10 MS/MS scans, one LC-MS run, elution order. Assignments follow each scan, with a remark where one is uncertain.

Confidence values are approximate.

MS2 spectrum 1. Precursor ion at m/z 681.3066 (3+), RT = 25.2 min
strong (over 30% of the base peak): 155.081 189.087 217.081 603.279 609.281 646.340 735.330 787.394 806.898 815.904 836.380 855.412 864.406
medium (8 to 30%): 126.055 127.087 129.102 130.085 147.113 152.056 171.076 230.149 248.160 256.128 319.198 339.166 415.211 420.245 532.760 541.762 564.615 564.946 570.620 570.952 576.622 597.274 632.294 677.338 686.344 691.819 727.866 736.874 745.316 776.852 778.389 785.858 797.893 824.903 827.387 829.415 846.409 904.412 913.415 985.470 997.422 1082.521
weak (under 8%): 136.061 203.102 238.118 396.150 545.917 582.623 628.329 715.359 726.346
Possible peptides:
1. SEPGTTSTQRPSS[+79.9663]PETATK	0.90
2. SEPGTTSTQRPS[+79.9663]SPETATK	0.05
Bonds covered: 11 of 18; From protein: Serine/arginine repetitive matrix protein 2 (SRRM2, Q9UQ35); Protein's organism: Homo sapiens; Specificity: one end was not made by the enzyme
Interpreted peaks (first sequence):
  147.11 y1
  248.16 y2
  319.20 y3
  420.25 y4
  646.34 y6
  997.42 y9
  691.82 y12++
  735.33 y13++
  785.86 y14++
  836.38 y15++
  913.42 y17++
  609.28 y17+++
  217.08 b2
  129.10 y1-H2O
  130.09 y1-NH3
  230.15 y2-H2O
  628.33 y6-H2O
  715.36 y7-H3PO4
  632.29 y11-H2O++
  686.34 y13-H3PO4++
  736.87 y14-H3PO4++
  776.85 y14-H2O++
  787.39 y15-H3PO4++
  815.90 y16-H3PO4++
  904.41 y17-H2O++
  189.09 a2
  127.09 internal PG-CO
  155.08 internal PG
  203.10 internal TT
  238.12 internal PGT-H2O
  256.13 internal PGT

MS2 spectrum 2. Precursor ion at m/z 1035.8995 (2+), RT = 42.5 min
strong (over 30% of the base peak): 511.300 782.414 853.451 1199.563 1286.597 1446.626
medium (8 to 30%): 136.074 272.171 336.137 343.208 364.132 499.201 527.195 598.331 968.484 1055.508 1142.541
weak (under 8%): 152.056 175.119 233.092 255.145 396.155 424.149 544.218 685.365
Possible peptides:
1. MS[+79.9663]YYC[+57.0215]SGSSDAPSSPAAPR	0.99
Bonds covered: 14 of 18; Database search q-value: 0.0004; From protein: Dedicator of cytokinesis protein 8 (DOCK8, Q8NF50); Protein's organism: Homo sapiens
Interpreted peaks:
  175.12 y1
  272.17 y2
  343.21 y3
  511.30 y5
  598.33 y6
  685.37 y7
  782.41 y8
  853.45 y9
  968.48 y10
  1055.51 y11
  1142.54 y12
  1199.56 y13
  1286.60 y14
  1446.63 y15
  255.15 y2-NH3
  364.13 b3-H3PO4
  527.20 b4-H3PO4
  136.07 Imm-Y

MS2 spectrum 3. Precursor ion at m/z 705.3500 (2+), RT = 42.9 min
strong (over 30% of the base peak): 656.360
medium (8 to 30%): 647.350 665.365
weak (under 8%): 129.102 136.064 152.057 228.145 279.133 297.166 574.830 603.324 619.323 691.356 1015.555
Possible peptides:
1. RAS[+79.9663]ALIDRPAPY	0.85
2. other	0.15
Bonds covered: 4 of 11; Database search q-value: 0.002; From protein: Band 4.1-like protein 3 (EPB41L3, Q9Y2J2); Protein's organism: Homo sapiens; Specificity: one end was not made by the enzyme
Interpreted peaks:
  279.13 y2
  603.32 y5
  1015.56 y9
  228.15 b2
  297.17 b3-H3PO4
  656.36 precursor-H3PO4++

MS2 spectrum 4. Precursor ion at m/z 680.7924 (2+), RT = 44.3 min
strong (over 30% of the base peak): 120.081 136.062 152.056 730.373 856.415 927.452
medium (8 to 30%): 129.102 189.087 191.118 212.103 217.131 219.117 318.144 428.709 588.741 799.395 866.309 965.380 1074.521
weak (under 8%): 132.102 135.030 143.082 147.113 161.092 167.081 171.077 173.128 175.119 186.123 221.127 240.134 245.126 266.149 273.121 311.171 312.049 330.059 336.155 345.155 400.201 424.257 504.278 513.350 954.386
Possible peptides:
1. STFAGS[+79.9663]PERESI	0.99
Bonds covered: 6 of 11; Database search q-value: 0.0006; From protein: CWF19-like protein 2 (CWF19L2, Q2TBE0); Protein's organism: Homo sapiens; Specificity: one end was not made by the enzyme
Interpreted peaks:
  132.10 y1
  504.28 y4
  730.37 y6
  954.39 y8
  189.09 b2
  336.16 b3
  799.40 y7-H3PO4
  400.20 y7-H3PO4++
  856.42 y8-H3PO4
  428.71 y8-H3PO4++
  927.45 y9-H3PO4
  1074.52 y10-H3PO4
  171.08 b2-H2O
  318.14 b3-H2O
  161.09 a2
  120.08 Imm-F

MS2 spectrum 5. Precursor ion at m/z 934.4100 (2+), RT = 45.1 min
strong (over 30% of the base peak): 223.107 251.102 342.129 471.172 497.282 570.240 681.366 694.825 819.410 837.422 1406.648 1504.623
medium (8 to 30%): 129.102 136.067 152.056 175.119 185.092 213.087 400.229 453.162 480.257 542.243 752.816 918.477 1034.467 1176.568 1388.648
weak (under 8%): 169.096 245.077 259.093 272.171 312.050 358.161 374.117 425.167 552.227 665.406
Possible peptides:
1. SYIPDEEVSS[+79.9663]PSPPQR	0.85
2. SYIPDEEVS[+79.9663]SPSPPQR	0.15
Bonds covered: 7 of 15; From protein: Insulin-like growth factor 2 mRNA-binding protein 2 (IGF2BP2, Q9Y6M1); Protein's organism: Homo sapiens; Specificity: one end was not made by the enzyme
Interpreted peaks (first sequence):
  175.12 y1
  400.23 y3
  497.28 y4
  681.37 y6
  1034.47 y9
  1504.62 y13
  752.82 y13++
  251.10 b2
  480.26 y4-NH3
  837.42 y8-H3PO4
  1406.65 y13-H3PO4
  223.11 a2
  185.09 internal PS
  213.09 internal PD
  245.08 internal DE
  259.09 internal EE
  342.13 internal PDE
  358.16 internal EEV
  374.12 internal DEE
  471.17 internal PDEE
  570.24 internal PDEEV

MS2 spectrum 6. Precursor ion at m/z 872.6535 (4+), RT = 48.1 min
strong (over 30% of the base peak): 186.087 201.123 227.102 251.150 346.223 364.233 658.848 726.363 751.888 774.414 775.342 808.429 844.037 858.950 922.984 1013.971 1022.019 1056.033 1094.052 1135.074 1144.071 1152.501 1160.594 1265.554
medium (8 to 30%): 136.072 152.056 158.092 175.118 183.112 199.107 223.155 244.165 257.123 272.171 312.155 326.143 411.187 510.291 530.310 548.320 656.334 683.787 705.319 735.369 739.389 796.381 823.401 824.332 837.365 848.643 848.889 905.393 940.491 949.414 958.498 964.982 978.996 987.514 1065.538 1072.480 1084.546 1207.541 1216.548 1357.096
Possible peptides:
1. HLLPSPEPSPEGSYVGQHSQGLGGHY[+79.9663]ADSYLK	0.85
2. other	0.15
Bonds covered: 8 of 31; From protein: Isoform 2 of Ribonucleoprotein PTB-binding 1 (RAVER1, Q8IY67-2); Protein's organism: Homo sapiens; Specificity: one end was not made by the enzyme
Interpreted peaks:
  510.29 y4
  949.41 y17++
  1152.50 y21++
  1265.55 y23++
  844.04 y23+++
  905.39 y25+++
  251.15 b2
  364.23 b3
  548.32 b5
  774.41 b7
  958.50 b9
  346.22 b3-H2O
  530.31 b5-H2O
  940.49 b9-H2O
  223.16 a2
  411.19 internal PSPE

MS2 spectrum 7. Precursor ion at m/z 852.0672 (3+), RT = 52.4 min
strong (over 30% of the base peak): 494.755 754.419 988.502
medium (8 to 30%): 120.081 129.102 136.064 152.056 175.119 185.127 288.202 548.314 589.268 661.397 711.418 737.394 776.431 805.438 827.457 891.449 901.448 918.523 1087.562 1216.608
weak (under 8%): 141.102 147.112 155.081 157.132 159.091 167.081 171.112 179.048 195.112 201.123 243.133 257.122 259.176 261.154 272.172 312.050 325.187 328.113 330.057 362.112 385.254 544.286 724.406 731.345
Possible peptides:
1. LAGQWTGS[+79.9663]TENLEVPDDISTGKR	0.40
2. LAGQWT[+79.9663]GSTENLEVPDDISTGKR	0.30
3. LAGQWTGST[+79.9663]ENLEVPDDISTGKR	0.20
From protein: Girdin (CCDC88A, Q3V6T2); Protein's organism: Homo sapiens
Interpreted peaks (first sequence):
  175.12 y1
  548.31 y5
  661.40 y6
  776.43 y7
  891.45 y8
  988.50 y9
  494.76 y9++
  1087.56 y10
  544.29 y10++
  1216.61 y11
  185.13 b2
  157.13 a2
  201.12 internal IS
  243.13 internal LE
  257.12 internal AGQ
  328.11 internal PDD
  159.09 Imm-W

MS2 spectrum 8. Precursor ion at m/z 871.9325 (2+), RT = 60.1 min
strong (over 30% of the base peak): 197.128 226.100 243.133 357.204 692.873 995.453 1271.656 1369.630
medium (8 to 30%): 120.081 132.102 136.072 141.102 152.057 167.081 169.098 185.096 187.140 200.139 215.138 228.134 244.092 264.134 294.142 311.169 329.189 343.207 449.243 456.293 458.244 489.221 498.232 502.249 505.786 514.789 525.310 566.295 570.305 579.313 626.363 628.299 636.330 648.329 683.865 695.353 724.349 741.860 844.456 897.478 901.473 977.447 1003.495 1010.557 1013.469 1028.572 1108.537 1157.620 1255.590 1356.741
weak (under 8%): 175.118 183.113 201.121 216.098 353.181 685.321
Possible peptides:
1. VSRLS[+79.9663]TSTTIENIEI	0.75
2. VSRLST[+79.9663]STTIENIEI	0.10
3. VSRLSTS[+79.9663]TTIENIEI	0.05
From protein: Gamma-adducin (ADD3, Q9UEY8); Protein's organism: Homo sapiens
Interpreted peaks (first sequence):
  132.10 y1
  343.21 b3
  456.29 b4
  1013.47 b9
  1255.59 b11
  628.30 b11++
  1369.63 b12
  685.32 b12++
  741.86 b13++
  243.13 y2-H2O
  169.10 b2-H2O
  525.31 b5-H3PO4
  626.36 b6-H3PO4
  357.20 b7-H3PO4++
  995.45 b9-H2O
  458.24 b9-H3PO4++
  498.23 b9-H2O++
  1028.57 b10-H3PO4
  1108.54 b10-H2O
  514.79 b10-H3PO4++
  1157.62 b11-H3PO4
  579.31 b11-H3PO4++
  1271.66 b12-H3PO4
  636.33 b12-H3PO4++
  692.87 b13-H3PO4++
  197.13 internal TI-H2O
  200.14 internal NI-CO
  215.14 internal TI
  216.10 internal EN-CO
  228.13 internal NI
  244.09 internal EN

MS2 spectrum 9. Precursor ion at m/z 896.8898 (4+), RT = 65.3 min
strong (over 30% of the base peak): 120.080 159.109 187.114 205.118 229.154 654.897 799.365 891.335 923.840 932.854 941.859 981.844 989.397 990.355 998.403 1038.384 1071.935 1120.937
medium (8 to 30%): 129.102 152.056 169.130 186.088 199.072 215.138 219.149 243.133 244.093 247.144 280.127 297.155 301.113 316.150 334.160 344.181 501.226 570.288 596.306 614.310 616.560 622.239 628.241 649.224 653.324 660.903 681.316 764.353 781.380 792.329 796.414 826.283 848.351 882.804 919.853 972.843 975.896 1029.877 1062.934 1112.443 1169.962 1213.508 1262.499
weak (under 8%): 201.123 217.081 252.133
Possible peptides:
1. DQGSRHDSEQDNS[+79.9663]DNNTIFVQGLGENVTIESV	0.35
2. DQGSRHDS[+79.9663]EQDNSDNNTIFVQGLGENVTIESV	0.30
3. DQGS[+79.9663]RHDSEQDNSDNNTIFVQGLGENVTIESV	0.25
From protein: RNA-binding protein FUS (FUS, P35637); Protein's organism: Homo sapiens
Interpreted peaks (first sequence):
  205.12 y2
  334.16 y3
  244.09 b2
  301.11 b3
  628.24 b11++
  826.28 b14++
  660.90 b17+++
  1120.94 b19++
  316.15 y3-H2O
  891.34 b16-H3PO4++
  941.86 b17-H3PO4++
  981.84 b17-H2O++
  998.40 b18-H3PO4++
  1038.38 b18-H2O++
  1071.94 b19-H3PO4++
  186.09 internal QG
  199.07 internal SE-H2O
  201.12 internal VT
  215.14 internal TI
  217.08 internal SE
  219.15 internal FV-CO
  243.13 internal IE
  247.14 internal FV
  344.18 internal TIE
  120.08 Imm-F

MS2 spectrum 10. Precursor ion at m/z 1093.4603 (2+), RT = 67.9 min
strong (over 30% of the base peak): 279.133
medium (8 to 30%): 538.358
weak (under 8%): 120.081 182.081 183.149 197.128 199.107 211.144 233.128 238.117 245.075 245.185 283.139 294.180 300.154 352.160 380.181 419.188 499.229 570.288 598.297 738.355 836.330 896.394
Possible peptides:
1. LADFGSASM[+15.9949]AS[+79.9663]PANSFVGTPY	0.70
2. LADFGSASM[+15.9949]ASPANS[+79.9663]FVGTPY	0.15
3. other	0.15
Interpreted peaks (first sequence):
  182.08 y1
  279.13 y2
  380.18 y3
  300.15 b3
  419.19 y4-H2O
  199.11 internal TP
  283.14 internal PAN
  120.08 Imm-F

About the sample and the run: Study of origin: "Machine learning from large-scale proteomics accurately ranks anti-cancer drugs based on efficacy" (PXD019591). Species of origin: Homo sapiens. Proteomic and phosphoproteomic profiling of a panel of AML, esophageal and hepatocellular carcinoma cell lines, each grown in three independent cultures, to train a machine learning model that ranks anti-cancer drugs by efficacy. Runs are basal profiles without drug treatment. Conditions of this sample: material: cancer cell line. For digestion, trypsin was used. The instrument was Q Exactive Plus.